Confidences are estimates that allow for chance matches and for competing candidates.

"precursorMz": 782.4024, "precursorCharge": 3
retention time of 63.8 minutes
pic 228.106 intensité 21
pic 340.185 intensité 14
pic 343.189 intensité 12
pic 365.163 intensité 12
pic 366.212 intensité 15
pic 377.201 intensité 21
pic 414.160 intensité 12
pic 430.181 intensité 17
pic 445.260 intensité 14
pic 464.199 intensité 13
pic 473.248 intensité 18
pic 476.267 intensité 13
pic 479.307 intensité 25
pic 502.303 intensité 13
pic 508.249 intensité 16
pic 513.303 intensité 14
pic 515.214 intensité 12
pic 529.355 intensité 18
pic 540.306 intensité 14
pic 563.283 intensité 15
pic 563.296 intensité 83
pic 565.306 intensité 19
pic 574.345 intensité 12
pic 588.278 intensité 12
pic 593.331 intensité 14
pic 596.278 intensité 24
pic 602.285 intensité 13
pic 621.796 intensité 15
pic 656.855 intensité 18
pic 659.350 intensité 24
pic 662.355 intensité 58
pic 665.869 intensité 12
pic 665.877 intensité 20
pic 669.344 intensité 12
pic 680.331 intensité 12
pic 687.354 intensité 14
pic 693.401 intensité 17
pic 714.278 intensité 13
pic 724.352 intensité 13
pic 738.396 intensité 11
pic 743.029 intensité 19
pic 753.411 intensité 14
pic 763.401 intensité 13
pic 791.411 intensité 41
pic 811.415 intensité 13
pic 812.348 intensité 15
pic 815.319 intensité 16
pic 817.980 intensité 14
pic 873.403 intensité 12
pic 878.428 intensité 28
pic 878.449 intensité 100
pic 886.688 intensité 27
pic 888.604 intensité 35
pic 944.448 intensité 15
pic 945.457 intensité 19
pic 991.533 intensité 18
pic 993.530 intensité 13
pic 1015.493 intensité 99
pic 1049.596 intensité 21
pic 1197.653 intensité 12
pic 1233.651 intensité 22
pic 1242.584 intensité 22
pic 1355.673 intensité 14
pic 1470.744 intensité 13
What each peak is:
| m/z | ion |
|---|---|
| 377.201 | y3 |
| 476.267 | y4 |
| 563.296 | y5 |
| 662.355 | y6 |
| 791.411 | y7 |
| 878.449 | y8 |
| 991.533 | y9 |
| 1233.651 | y11 |
| 588.278 | b6 |
| 687.354 | b7 |
| 873.403 | b9 |
| 944.448 | b10 |
| 1015.493 | b11 |
| 656.855 | y12-H2O^2+ |
| 669.344 | b7-H2O |
| 340.185 | internal PEL |
| 540.306 | internal PELIS |
Candidate: IVGASC(cam)VGEAAPELISEVSVAMR
Confidence in the match: near certain
Formula: C99H169N27O34S2 | Theoretical neutral mass: 2344.1767 Da | Backbone bonds with an ion: 13 of 22 | Protein: Dihydrolipoyl dehydrogenase (NEF87_001197, A0ABY6HN38) | Species: Candidatus Lokiarchaeum

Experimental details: In terms of species, the sample is from Candidatus Lokiarchaeum ossiferum. Experimental condition: material: formaldehyde-crosslinked cell lysate; treatment: IgG beads (control); extract: immunoprecipitation, on-bead digest. Digestion was done with trypsin. The mass spectrometer used for acquisition was timsTOF HT.